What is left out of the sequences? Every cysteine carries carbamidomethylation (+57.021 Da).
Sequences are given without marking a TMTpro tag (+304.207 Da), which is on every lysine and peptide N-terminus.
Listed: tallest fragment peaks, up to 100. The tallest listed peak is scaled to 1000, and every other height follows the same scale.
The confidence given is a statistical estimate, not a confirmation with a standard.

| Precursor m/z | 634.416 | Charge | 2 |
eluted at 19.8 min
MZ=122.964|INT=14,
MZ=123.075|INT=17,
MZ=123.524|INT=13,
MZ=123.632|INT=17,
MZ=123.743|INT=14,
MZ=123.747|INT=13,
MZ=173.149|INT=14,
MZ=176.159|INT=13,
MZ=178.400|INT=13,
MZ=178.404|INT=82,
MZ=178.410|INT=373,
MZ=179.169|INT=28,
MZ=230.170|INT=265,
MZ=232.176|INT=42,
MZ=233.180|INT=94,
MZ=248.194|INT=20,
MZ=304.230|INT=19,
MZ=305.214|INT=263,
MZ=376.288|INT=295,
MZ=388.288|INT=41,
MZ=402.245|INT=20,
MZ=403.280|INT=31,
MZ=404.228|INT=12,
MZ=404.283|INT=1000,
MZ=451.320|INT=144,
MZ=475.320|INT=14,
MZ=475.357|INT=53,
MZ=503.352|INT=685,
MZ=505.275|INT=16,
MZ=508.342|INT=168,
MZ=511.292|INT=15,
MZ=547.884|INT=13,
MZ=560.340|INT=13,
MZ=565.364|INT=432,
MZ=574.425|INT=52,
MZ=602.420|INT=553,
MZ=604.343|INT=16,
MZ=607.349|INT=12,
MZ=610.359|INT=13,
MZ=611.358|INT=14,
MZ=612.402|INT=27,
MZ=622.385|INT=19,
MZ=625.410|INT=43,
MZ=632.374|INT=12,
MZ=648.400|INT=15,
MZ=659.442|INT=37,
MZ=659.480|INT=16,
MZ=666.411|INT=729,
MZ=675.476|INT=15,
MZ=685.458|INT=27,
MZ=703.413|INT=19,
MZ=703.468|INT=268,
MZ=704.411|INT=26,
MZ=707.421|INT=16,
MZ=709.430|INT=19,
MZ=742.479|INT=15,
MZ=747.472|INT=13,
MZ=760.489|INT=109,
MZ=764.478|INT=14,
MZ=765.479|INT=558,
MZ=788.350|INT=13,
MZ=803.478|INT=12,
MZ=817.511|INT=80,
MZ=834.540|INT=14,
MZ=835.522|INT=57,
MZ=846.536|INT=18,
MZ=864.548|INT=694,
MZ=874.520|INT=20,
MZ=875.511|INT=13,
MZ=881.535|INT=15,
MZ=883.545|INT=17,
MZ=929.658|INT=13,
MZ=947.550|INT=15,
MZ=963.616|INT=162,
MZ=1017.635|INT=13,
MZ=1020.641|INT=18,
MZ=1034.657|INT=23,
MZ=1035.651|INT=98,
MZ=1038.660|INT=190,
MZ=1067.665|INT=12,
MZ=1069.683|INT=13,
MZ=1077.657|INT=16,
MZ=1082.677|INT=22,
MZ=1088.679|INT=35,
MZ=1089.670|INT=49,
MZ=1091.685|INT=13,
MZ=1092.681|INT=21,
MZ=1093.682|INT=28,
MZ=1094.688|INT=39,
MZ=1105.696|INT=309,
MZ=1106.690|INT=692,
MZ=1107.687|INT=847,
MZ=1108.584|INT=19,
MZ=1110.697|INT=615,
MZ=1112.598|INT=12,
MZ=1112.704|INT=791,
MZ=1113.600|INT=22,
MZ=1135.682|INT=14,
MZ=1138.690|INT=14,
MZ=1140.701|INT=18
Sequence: VVVTGGK
How sure: 99%
Not ruled out: none found
Modified residues: only the fixed ones
Elemental formula: C45[13C]14H104N10[15N]4O15
Matched intensity: 52%
Backbone bonds with an ion: 6 of 6
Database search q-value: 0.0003
Precursor neutral mass: 1266.817 Da
Specificity: one end was not made by the enzyme
Assignments: 305.214 = tag ion | 376.288 = a1 | 404.283 = b1 | 451.320 = y1 | 475.357 = a2 | 503.352 = b2 | 508.342 = y2 | 565.364 = y3 | 574.425 = a3 | 602.420 = b3 | 625.410 = precursor-H2O++ | 648.400 = y4-H2O | 666.411 = y4 | 675.476 = a4 | 685.458 = b4-H2O | 703.468 = b4 | 742.479 = b5-H2O | 747.472 = y5-H2O | 760.489 = b5 | 765.479 = y5 | 817.511 = b6 | 846.536 = y6-H2O | 864.548 = y6

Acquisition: The sample was prepared from Homo sapiens. Sample details: strain: HCT116; material: cell lysate; extract: soluble fraction after 48-58 °C heat gradient; multiplexed treatments: water control, O-acetyl-ADP-ribose, ADP-ribose, nicotinamide, NAD, AMP (1 mM each). Proteolysis was carried out with trypsin. Instrument used: Orbitrap Fusion Lumos. Fragmentation used: HCD.